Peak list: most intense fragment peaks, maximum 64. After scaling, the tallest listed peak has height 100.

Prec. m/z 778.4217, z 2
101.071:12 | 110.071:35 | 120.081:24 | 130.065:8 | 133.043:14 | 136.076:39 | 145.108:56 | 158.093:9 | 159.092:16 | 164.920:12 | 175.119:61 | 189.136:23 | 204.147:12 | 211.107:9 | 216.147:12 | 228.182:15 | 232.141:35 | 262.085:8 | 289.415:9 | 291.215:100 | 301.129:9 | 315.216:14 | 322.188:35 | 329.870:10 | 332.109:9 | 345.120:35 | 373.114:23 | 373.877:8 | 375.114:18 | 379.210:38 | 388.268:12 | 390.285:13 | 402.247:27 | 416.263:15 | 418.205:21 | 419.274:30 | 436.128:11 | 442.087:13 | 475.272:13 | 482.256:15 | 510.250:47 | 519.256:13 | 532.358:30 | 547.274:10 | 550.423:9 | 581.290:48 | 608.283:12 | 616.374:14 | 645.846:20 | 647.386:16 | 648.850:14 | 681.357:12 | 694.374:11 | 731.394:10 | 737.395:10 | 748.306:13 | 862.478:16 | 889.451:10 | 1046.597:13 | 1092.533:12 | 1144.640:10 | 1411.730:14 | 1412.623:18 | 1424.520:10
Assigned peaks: 291.215 [y1], 419.274 [y2], 532.358 [y3], 647.386 [y4], 862.478 [y6], 1046.597 [y8], 232.141 [b1], 379.210 [b2], 510.250 [b3], 581.290 [b4], 694.374 [b5], 402.247 [y2-17], 204.147 [a1], 482.256 [a3], 101.071 [imm. Q], 120.081 [imm. F], 145.108 [whole tag]
Top candidate: (+144.10)-SFMALSQDIQK(+144.10)
Certainty: confident
Modifications: an iTRAQ 4-plex tag on the N-terminus and an iTRAQ 4-plex tag on K11; Chemical formula: C63[13C]6H114N16[15N]2O20S; Precursor error: -2.0 ppm; Intensity explained: 42%; Cleavages seen: 9 of 10; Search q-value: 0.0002; Source protein: Caprin-1 (Caprin1, Q60865); Position in protein: 113-123; Neutral mass: 1554.829 Da; Residues the ladder does not order: S6-Q7

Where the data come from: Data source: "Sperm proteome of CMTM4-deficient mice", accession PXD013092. In terms of species, the sample is from Mus musculus. Conditions of this sample: material: sperm; itraq mix: Cmtm4 knockout and wild type. The proteins were cleaved with trypsin. Acquisition was done on Q Exactive.